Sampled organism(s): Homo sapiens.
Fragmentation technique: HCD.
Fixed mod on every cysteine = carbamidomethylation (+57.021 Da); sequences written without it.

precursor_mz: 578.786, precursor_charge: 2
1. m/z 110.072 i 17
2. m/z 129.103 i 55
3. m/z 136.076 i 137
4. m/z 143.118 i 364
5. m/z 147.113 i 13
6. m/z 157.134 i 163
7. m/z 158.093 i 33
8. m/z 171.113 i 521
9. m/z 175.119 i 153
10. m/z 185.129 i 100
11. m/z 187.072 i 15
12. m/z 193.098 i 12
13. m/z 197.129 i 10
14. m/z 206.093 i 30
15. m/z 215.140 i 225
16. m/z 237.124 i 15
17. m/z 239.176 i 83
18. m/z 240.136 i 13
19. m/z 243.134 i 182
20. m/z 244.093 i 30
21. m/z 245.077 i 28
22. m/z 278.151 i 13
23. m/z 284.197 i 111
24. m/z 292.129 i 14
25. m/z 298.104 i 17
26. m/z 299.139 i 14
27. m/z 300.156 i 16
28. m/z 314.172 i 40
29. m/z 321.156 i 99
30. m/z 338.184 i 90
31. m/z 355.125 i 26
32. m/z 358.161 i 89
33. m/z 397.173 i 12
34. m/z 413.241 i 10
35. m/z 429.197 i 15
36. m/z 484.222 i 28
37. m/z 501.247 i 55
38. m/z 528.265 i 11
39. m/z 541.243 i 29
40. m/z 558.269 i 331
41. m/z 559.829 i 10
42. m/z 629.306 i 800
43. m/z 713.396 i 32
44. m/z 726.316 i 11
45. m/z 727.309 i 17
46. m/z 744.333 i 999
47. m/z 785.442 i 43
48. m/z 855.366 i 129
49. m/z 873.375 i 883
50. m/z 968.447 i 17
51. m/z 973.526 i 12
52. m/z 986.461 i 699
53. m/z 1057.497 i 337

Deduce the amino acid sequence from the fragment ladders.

Converting the precursor at m/z 578.786 (2+) to neutral mass gives 1155.557 Da.

The y-ion series, read from the C-terminus, with a start of 19.018 (water plus a proton):
y1 175.119: +156.101 = R
y2 338.184: +163.065 = Y
y3 501.247: +163.063 = Y
y4 558.269: +57.022 = G
y5 629.306: +71.037 = A
y6 744.333: +115.027 = D
y7 873.375: +129.042 = E
y8 986.461: +113.086 = L/I
y9 1057.497: +71.036 = A
Last y ion to whole peptide (MH+): 99.07 = V

We read the b series from the N-terminus, starting from a proton (1.007):
b2 171.113: +170.106 = tentatively A + V, or G + L/I, order unknown
b3 284.197: +113.084 = L/I
b4 413.241: +129.044 = E
b5 528.265: +115.024 = D

The matched peptide reads VALEDAGYYR and has a calculated mass of 1155.556 Da. Caveat: nothing in these steps tells L from I.

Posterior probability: 99%
Peak annotations:
136.076	Imm-Y
143.118	a2
157.134	int AL-CO
158.093	y1-NH3
171.113	b2
175.119	y1
185.129	int AL
187.072	int DA
215.140	int LE-CO
243.134	int LE
244.093	int DAG
245.077	int ED
284.197	b3
292.129	int AGY
314.172	int ALE
321.156	y2-NH3
338.184	y2
358.161	int LED
413.241	b4
429.197	int ALED
484.222	y3-NH3
501.247	y3
528.265	b5
541.243	y4-NH3
558.269	y4
629.306	y5
726.316	y6-H2O
727.309	y6-NH3
744.333	y6
855.366	y7-H2O
873.375	y7
968.447	y8-H2O
986.461	y8
1057.497	y9